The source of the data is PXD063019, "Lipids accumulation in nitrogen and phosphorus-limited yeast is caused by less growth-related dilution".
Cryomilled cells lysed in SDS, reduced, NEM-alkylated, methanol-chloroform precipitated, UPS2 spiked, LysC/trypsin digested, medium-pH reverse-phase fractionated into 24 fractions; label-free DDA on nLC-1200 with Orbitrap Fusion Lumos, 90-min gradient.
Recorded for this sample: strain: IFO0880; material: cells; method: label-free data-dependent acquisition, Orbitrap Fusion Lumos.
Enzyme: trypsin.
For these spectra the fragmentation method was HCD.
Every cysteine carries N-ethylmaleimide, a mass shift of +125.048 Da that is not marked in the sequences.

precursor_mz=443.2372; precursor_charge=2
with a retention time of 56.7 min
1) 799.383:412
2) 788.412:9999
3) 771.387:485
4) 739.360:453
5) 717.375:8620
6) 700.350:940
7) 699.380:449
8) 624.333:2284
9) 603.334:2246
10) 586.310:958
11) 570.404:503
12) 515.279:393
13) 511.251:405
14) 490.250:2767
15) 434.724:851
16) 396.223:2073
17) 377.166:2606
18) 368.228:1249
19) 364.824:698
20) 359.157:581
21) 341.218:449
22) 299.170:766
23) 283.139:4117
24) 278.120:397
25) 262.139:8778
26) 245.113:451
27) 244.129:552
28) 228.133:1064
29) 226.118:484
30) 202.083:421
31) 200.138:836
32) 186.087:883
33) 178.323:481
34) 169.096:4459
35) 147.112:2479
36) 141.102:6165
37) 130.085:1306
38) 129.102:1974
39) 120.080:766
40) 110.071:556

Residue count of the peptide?
8 amino acid residues.

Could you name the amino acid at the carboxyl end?
Lysine (K)

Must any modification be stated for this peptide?
None to report.

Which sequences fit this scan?
PANLLDDK
Reliability: 0.99

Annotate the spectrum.
788.412: y7
262.139: y2
717.375: y6
141.102: a2
169.096: b2
283.139: b3
490.250: y4
377.166: y3
147.112: y1
624.333: b6
603.334: y5
396.223: b4
129.102: y1-H2O
130.085: y1-NH3
368.228: a4
228.133: int NL
586.310: y5-NH3
700.350: y6-NH3
186.087: int AN
434.724: p-NH3^2
200.138: int NL-CO
299.170: int ANL
359.157: y3-H2O
244.129: y2-H2O
771.387: y7-NH3
739.360: b7
245.113: y2-NH3
341.218: int NLL

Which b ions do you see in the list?
b2, b3, b4, b6 and b7.

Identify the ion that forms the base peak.
The peak at m/z 788.412 is assigned to y7, which represents the last 7 residues (ANLLDDK), charge 1+.

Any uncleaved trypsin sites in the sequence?
There are none.